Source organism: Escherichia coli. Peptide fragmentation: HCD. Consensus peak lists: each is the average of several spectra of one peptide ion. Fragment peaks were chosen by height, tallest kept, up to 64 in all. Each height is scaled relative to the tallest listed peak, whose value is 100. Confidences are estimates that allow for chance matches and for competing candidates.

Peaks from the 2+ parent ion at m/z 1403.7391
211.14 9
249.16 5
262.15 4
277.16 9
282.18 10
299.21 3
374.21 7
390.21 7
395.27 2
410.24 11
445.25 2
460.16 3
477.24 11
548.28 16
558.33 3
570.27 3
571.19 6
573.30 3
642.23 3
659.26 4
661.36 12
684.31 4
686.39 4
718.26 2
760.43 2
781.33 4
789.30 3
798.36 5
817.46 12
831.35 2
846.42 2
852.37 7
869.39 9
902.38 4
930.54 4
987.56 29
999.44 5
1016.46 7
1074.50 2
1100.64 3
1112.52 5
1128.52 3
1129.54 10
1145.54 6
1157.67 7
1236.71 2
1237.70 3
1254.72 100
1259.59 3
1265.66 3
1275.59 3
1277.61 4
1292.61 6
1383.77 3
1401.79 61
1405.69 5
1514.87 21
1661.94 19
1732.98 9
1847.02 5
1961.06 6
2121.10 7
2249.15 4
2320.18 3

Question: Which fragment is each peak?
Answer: PI internal at 211.14, a2+ at 249.16, y2+ at 262.15, b2+ at 277.16, PIA internal at 282.18, b3+ at 374.21, y4+ at 390.21, PIAQ internal at 410.24, YPIA internal at 445.25, C(cam)NNA internal at 460.16, y5+ at 477.24, y6+ at 548.28, b5+ at 558.33, PIAQC(cam) internal at 570.27, y7+ at 661.36, PIAQC(cam)N internal at 684.31, b6+ at 686.39, y8+ at 760.43, y9+ at 817.46, b7+ at 846.42, y10+ at 930.54, y11+ at 987.56, b9+ at 1074.50, y12+ at 1100.64, b10-NH3+ at 1128.52, b10+ at 1145.54, y13+ at 1157.67, y14-H2O+ at 1236.71, y14-NH3+ at 1237.70, y14+ at 1254.72, y25++ at 1265.66, b11-NH3+ at 1275.59, b11+ at 1292.61, y15-H2O+ at 1383.77, y15+ at 1401.79, b12+ at 1405.69, y16+ at 1514.87, y17+ at 1661.94, y18+ at 1732.98, y19+ at 1847.02, y20+ at 1961.06, y21+ at 2121.10, y22+ at 2249.15, y23+ at 2320.18

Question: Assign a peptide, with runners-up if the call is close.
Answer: IYPIAQC(cam)NNAFIFPGIGLGVIASGASR [99%]

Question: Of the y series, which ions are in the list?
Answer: y2, y4, y5, y6, y7, y8, y9, y10, y11, y12, y13, y14, y15, y16, y17, y18, y19, y20, y21, y22, y23 and y25.

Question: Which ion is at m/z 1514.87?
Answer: m/z 1514.87 is labelled y16+, which refers to the last 16 residues (IFPGIGLGVIASGASR), charge 1+.

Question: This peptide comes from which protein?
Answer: NAD-dependent malic enzyme (maeA, P26616), residues 455 to 481.

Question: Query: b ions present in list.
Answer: b2, b3, b5, b6, b7, b9, b10, b11 and b12.